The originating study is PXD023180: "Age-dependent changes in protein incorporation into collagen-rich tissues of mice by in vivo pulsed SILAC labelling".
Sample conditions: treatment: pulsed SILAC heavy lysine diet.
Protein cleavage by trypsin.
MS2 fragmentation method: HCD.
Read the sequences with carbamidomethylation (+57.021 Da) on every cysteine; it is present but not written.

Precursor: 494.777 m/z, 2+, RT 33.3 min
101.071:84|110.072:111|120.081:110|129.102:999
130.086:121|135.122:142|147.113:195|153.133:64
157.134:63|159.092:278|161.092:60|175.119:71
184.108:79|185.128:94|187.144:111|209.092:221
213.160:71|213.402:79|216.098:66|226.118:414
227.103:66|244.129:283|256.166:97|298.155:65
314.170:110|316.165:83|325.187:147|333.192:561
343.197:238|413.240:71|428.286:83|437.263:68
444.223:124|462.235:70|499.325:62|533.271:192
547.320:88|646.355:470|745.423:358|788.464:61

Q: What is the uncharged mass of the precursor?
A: M = (m/z − 1.00728) × 2 = 987.539 Da.

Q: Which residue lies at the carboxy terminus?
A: Lysine (K)

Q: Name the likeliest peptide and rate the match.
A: DKVLAEWK [confident]

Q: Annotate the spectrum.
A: 147.113 [y1 +K], 333.192 [y2 +W], 462.235 [y3 +E], 533.271 [y4 +A], 646.355 [y5 +L], 745.423 [y6 +V], 437.263 [y7^2+ +K], 244.129 [b2 +DK], 343.197 [b3 +V], 129.102 [y1-18], 130.086 [y1-17], 316.165 [y2-17], 444.223 [y3-18], 226.118 [b2-18], 227.103 [b2-17], 325.187 [b3-18], 157.134 [internal LA-28], 185.128 [internal LA], 213.160 [internal VL], 314.170 [internal LAE], 413.240 [internal VLAE], 159.092 [Imm-W]

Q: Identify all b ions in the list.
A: b2 and b3.

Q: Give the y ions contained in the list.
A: y1, y2, y3, y4, y5, y6 and y7.

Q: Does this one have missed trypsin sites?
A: 1 missed: after K2.

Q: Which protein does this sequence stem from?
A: Myosin-3 (Myh3, P13541), residues 1451 to 1458 (shared; other genes: 2).